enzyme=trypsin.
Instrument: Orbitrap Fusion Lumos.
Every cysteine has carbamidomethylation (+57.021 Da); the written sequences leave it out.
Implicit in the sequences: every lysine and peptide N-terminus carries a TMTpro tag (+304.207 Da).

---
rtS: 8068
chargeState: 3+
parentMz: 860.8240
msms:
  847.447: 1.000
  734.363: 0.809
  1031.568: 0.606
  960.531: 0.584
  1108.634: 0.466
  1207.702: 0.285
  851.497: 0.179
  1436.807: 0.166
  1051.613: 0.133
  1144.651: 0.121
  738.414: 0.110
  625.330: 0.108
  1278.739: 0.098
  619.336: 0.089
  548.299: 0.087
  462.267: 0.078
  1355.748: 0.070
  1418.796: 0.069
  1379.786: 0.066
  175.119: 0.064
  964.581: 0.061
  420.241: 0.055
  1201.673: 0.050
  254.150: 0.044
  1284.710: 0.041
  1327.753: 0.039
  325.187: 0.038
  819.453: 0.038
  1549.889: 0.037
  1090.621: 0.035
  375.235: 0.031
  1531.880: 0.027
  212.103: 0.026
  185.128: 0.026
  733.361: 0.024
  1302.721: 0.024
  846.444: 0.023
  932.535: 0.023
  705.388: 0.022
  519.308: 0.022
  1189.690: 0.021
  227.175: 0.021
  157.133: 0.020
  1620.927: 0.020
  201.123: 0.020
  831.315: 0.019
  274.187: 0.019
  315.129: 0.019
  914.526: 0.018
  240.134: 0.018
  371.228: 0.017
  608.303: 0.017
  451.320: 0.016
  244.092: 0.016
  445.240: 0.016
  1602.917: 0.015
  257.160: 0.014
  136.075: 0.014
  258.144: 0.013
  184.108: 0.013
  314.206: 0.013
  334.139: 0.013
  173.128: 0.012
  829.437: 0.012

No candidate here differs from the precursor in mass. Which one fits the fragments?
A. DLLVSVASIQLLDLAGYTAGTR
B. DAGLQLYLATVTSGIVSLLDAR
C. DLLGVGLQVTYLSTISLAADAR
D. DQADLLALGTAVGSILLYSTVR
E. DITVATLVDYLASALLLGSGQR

It's D: DQADLLALGTAVGSILLYSTVR. Count the b and y ions that match: 2 for A, 4 for B, 2 for C, 26 for D and 3 for E.

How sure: 99%
Marked peaks:
  136.075 imm(Y)
  157.133 int. LA-CO
  173.128 int. SI-CO
  175.119 y1
  185.128 int. LA
  201.123 int. SI
  227.175 int. LL
  240.134 int. GSI-H2O
  257.160 y2-NH3
  258.144 int. GSI
  274.187 y2
  314.206 int. SIL
  315.129 int. QAD
  371.228 int. GSIL
  375.235 y3
  420.241 b1
  445.240 y4-NH3
  462.267 y4
  548.299 b2
  608.303 y5-NH3
  619.336 b3
  625.330 y5
  734.363 b4
  738.414 y6
  819.453 a5
  829.437 b5-H2O
  847.447 b5
  851.497 y7
  932.535 a6
  960.531 b6
  964.581 y8
  1031.568 b7
  1051.613 y9
  1090.621 y10-H2O
  1108.634 y10
  1144.651 b8
  1189.690 y11-H2O
  1201.673 b9
  1207.702 y11
  1278.739 y12
  1284.710 b10-H2O
  1302.721 b10
  1355.748 b11-H2O
  1379.786 y13
  1418.796 y14-H2O
  1436.807 y14
  1531.880 y15-H2O
  1549.889 y15
  1602.917 y16-H2O
  1620.927 y16